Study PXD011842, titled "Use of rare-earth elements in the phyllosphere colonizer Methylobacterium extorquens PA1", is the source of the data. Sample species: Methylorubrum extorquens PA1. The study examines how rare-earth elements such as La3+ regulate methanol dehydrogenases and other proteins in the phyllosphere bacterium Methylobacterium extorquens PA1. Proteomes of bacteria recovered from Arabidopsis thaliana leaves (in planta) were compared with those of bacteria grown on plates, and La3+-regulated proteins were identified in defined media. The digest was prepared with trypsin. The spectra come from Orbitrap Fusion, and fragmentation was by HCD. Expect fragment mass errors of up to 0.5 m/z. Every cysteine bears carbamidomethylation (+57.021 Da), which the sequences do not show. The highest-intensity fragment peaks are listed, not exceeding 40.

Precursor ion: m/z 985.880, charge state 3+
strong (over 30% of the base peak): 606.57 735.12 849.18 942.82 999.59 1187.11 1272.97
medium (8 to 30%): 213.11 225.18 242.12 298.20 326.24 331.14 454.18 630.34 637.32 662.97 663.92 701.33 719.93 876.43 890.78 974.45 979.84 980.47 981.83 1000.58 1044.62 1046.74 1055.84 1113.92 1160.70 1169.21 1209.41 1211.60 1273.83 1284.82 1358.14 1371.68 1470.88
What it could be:
  ALGGIKDMGGVPDLLFVIDTNKEQLAIK: high, 90%
Formula: C133H223N33O40S
Backbone bonds with an ion: 9 of 27
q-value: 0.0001
Source protein: Small ribosomal subunit protein uS2 (rpsB, A9W4G3)
Residues: 147-174
Protein's organism: Methylorubrum extorquens
Observed mass: 2954.618 Da
Annotated peaks: 242.12 -> b3+ | 331.14 -> y3+ | 606.57 -> b13++ | 637.32 -> b7-H2O+ or y11++ | 662.97 -> b14++ | 701.33 -> y6+ | 849.18 -> y23+++ | 979.84 -> parent-H2O+++ | 999.59 -> b11+ | 1000.58 -> b11+ M+1 | 1044.62 -> y9+ | 1211.60 -> b13+ | 1272.97 -> y23++ | 1358.14 -> y25++ | 1371.68 -> y12+